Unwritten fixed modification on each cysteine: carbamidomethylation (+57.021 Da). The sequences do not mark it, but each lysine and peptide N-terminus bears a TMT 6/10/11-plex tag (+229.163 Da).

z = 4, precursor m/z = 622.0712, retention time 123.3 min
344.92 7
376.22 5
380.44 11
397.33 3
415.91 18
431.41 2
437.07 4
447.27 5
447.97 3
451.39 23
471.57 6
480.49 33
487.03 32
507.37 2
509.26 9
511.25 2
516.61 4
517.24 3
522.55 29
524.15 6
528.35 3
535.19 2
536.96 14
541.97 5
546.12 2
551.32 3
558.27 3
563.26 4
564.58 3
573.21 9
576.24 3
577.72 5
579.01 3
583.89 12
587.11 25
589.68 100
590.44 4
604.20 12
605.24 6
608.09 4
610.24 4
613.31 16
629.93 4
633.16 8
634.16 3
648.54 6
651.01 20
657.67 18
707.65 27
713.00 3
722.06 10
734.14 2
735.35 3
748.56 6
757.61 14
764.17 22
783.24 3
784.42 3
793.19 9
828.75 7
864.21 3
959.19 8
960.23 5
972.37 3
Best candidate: SSAAAAAAAAAEGALLPQTPPS(ph)PR
How sure: very likely
Lower-ranked matches: SSAAAAAAAAAEGALLPQT(ph)PPSPR (long shot)
Positional isomers that this scan does not fully resolve.
Modified residues: phosphorylation on S22
Molecular formula: C101[13C]4H175N29[15N]O37P
Intensity explained: 48%
Bonds covered: 10 of 23
From protein: Ras-specific guanine nucleotide-releasing factor RalGPS2 (Ralgps2, Q9ERD6)
Position in protein: 315-338
Species: Mus musculus
Neutral mass: 2484.256 Da
Order not fixed by the main ion series: S1-A7, G13-A14, P17-T19, P20-R24
Peak labels under the best match: 480.49 is y8(2+); 487.03 is b10(2+); 707.65 is b15(2+); 587.11 is b12(2+); 451.39 is b9(2+); 764.17 is b16(2+); 651.01 is b14(2+); 657.67 is y12(2+); 415.91 is b8(2+); 536.96 is y9(2+); 757.61 is y14(2+); 380.44 is b7(2+); 722.06 is y13(2+); 793.19 is y15(2+); 959.19 is y8; 633.16 is y5; 447.27 is a3; 960.23 is y8+i; 376.22 is a2; 634.16 is y5+i

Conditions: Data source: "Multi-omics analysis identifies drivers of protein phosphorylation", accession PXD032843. Species sampled: Mus musculus. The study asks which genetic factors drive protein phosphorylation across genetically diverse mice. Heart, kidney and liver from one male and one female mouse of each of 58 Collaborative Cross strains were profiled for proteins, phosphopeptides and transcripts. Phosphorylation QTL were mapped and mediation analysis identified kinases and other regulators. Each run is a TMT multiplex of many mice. Sample conditions: strain: Collaborative Cross strains (mixed in multiplex); material: liver; treatment: fasted 6 hours; extract: Fe-NTA phosphopeptide enrichment; multiplexed samples: male and female mice of 58 Collaborative Cross strains plus pooled reference. The digesting enzyme was trypsin. Note that fragmentation was by CID. Expect fragment mass errors of up to 0.5 m/z.